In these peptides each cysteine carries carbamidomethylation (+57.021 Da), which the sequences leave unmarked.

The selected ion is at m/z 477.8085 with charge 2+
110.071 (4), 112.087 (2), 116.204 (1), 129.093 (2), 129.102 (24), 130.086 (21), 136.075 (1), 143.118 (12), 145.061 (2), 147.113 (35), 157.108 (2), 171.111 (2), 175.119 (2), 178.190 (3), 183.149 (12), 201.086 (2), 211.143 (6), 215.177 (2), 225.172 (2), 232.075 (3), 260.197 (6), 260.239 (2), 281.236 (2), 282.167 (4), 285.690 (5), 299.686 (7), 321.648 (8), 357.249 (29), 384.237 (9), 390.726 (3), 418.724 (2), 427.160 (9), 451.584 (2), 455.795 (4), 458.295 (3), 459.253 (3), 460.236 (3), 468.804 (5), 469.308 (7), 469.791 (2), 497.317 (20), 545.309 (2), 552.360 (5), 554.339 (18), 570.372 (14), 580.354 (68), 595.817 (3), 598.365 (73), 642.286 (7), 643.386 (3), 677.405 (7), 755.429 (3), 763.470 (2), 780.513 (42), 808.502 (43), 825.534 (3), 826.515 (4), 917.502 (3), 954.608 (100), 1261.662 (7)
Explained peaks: 147.113 [y1] | 260.197 [y2] | 357.249 [y3] | 458.295 [y4] | 384.237 [b3] | 497.317 [b4] | 598.365 [b5] | 299.686 [b5^2] | 808.502 [b7] | 129.102 [y1-18] | 130.086 [y1-17] | 580.354 [b5-18] | 677.405 [b6-18] | 570.372 [a5] | 468.804 [prec-18^2] | 954.608 [prec] | 183.149 [internal-PL-28] | 211.143 [internal-PL] | 112.087 [Imm-R-17]
Top candidate: RINLTPLK
Confidence in the match: very likely
Competing matches: none
Calculated mass: 953.6022 Da; Bonds covered: 5 of 7; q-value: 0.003; Measured neutral mass: 953.602 Da

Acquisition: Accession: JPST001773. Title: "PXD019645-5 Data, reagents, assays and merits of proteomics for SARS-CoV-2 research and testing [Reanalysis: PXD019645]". The proteins underwent trypsin digestion. Source instrument: Orbitrap Fusion Lumos.